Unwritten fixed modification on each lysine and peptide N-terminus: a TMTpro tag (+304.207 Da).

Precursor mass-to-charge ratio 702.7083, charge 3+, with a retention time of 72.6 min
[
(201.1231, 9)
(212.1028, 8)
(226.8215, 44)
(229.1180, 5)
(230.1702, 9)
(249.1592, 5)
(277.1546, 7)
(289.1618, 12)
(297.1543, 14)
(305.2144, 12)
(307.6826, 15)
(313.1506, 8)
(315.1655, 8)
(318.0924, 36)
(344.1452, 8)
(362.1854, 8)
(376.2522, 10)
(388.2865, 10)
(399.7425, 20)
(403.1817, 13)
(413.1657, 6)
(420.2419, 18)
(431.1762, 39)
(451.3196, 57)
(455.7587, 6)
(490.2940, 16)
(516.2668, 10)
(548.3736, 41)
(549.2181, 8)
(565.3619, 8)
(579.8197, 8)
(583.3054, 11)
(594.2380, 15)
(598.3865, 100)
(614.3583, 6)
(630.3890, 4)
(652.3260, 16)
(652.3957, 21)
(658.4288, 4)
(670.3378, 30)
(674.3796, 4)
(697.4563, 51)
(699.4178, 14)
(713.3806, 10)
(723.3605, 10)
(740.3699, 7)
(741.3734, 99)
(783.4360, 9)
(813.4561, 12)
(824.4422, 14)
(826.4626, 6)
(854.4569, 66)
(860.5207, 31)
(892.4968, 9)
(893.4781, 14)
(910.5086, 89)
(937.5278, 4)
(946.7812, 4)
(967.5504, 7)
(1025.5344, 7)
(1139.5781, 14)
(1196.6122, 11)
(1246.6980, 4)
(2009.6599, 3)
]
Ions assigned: 741.37: b4, 910.51: y8, 854.46: b5, 670.34: b3, 420.24: b1, 652.33: b3-H2O, 1139.58: y10, 893.48: y8-NH3, 699.42: y6, 813.46: y7, 289.16: y2, 305.21: intact tag, 1196.61: b8, 583.31: b2, 723.36: b4-H2O, 713.38: a4, 892.50: y8-H2O, 313.15: internal PNT, 1025.53: y9, 967.55: b6, 455.76: y8^2+, 826.46: a5, 674.38: y12-H2O^2+
Match: DYSALLNDPNTPLVNR (99%)
PTMs: only the fixed ones | Explained intensity: 41% | Bonds covered: 11 of 15 | Measured neutral mass: 2105.103 Da | Stretches of unproven order: T11-V14, N15-R16

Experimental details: The protease used was trypsin. The measurements were made on Orbitrap Fusion Lumos.